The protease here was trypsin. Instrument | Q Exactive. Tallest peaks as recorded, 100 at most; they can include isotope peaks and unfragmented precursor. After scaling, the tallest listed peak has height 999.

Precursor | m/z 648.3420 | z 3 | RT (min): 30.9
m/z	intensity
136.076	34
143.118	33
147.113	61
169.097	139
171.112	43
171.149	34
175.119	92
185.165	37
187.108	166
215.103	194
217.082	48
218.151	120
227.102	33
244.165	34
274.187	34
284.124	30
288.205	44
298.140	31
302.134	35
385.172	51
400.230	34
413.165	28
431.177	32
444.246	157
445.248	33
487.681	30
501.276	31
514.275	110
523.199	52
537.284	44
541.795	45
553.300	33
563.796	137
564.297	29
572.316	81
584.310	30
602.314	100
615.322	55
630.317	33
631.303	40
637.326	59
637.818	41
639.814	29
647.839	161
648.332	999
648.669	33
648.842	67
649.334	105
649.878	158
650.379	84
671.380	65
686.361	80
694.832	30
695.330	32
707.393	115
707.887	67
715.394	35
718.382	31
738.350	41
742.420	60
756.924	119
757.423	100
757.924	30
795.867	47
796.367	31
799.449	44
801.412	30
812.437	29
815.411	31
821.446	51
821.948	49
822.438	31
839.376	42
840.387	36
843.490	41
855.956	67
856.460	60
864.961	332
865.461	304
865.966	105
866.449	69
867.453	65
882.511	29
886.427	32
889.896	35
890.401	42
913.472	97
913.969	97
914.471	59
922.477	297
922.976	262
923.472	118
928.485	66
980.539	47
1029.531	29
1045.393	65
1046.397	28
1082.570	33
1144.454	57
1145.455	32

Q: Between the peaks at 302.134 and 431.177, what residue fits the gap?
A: Peak-to-peak difference 129.043; matches glutamate (E), residue mass 129.043.

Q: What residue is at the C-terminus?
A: Lysine [K].

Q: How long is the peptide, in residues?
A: It contains 18 residues.

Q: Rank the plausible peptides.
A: VDSEVDARLDKIGTPEAK
Estimated probability: 99%
Other possibilities: -

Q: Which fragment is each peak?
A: 864.961 [y16++], 865.461 [y16++ iso1], 922.477 [y17++], 922.976 [y17++ iso1], 215.103 [b2], 187.108 [a2], 444.246 [y4], 218.151 [y2], 756.924 [y14++], 923.472 [y17++ iso2], 707.393 [y13++], 865.966 [y16++ iso2], 602.314 [y6], 757.423 [y14++ iso1], 913.472 [y17-H2O++], 913.969 [y17-H2O++ iso1], 855.956 [y16-H2O++], 147.113 [y1], 856.460 [y16-H2O++ iso1], 914.471 [y17-H2O++ iso2], 615.322 [y17+++], 821.446 [y15++], 385.172 [internal-GTPE], 821.948 [y15++ iso1], 217.082 [internal-SE], 843.490 [y8], 715.394 [y7], 302.134 [b3], 445.248 [y4 iso1], 227.102 [internal-PE], 431.177 [b4], 298.140 [internal-PEA], 757.924 [y14++ iso2], 584.310 [y6-H2O], 284.124 [b3-H2O], 812.437 [y15-H2O++], 413.165 [b4-H2O]
Likely also present: GLPTGEAVATPAGR, 2+, precursor 648.85. Ions: 171.112 [b2], 175.119 [y1], 400.230 [y4], 501.276 [y5], 572.316 [y6], 671.380 [y7], 742.420 [y8], 928.485 [y10], 1029.531 [y11]